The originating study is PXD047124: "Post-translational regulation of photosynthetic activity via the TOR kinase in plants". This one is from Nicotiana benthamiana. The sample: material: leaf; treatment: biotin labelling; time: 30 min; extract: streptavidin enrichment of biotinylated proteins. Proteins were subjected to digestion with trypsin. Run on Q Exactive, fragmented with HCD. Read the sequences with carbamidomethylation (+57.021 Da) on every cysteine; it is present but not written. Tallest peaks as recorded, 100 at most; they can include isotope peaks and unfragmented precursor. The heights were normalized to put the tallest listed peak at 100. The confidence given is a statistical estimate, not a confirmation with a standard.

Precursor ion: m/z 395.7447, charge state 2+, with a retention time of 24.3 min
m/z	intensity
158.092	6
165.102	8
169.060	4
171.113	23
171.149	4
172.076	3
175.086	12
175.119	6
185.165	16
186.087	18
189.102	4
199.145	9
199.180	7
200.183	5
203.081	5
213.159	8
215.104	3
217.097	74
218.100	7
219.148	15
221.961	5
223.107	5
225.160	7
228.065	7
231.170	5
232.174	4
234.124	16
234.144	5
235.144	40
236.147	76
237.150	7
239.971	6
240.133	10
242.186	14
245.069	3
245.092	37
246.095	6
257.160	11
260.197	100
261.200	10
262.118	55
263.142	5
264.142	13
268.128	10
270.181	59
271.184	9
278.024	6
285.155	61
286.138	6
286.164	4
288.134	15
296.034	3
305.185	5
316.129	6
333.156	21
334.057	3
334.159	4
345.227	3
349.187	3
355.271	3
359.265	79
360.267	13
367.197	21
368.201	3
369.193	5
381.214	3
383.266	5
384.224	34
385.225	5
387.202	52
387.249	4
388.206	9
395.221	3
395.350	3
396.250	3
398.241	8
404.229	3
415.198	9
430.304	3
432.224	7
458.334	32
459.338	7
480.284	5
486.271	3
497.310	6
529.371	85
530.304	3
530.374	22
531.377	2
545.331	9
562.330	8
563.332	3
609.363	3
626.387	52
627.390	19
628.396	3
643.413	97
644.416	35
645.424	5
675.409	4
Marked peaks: 231.170 = y2 +VL, 359.265 = y3 +K, 430.304 = y4 +A, 529.371 = y5 +V, 643.413 = y6 +N, 262.118 = b2 +FN, 432.224 = b4 +VA, 213.159 = y2-H2O, 626.387 = y6-NH3, 245.092 = b2-NH3, 415.198 = b4-NH3, 234.124 = a2, 404.229 = a4, 285.155 = int(NVA), 246.095 = b2-NH3 isotope, 360.267 = y3 isotope, 530.374 = y5 isotope, 531.377 = y5 2nd isotope, 627.390 = y6-NH3 isotope, 628.396 = y6-NH3 2nd isotope, 644.416 = y6 isotope, 645.424 = y6 2nd isotope
Interpretation: FNVAKVL (95%)
Modifications: none
Theoretical neutral mass: 789.4749 Da
Mass error: -0.0 ppm
Matched intensity: 40%
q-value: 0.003
Cleavage: one end was not made by the enzyme